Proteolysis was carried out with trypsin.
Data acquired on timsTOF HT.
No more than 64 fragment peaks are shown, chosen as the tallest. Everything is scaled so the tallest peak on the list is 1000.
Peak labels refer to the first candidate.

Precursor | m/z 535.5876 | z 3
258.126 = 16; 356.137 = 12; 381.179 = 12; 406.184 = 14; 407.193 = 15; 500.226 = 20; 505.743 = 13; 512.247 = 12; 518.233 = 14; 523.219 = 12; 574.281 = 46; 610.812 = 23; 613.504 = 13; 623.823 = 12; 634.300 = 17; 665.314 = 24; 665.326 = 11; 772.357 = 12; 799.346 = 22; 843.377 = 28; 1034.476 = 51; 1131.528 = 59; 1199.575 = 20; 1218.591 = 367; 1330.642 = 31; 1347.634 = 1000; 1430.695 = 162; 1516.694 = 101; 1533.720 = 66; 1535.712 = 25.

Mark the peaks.
406.18  y3+ +AC(cam)R
634.30  y5+ +EV
1034.48  y8+ +RED
574.28  y9++ +L
1218.59  y10+ +A
1347.63  y11+ +E
1533.72  y12+ +W
258.13  b2+ +AW
1199.58  b10+
665.31  y11-H2O++
1516.69  y12-NH3+

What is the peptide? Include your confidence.
AWEALREDEVAC(cam)R
Confidence: 99%

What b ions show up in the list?
b2 and b10.

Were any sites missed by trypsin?
1 missed: after R6.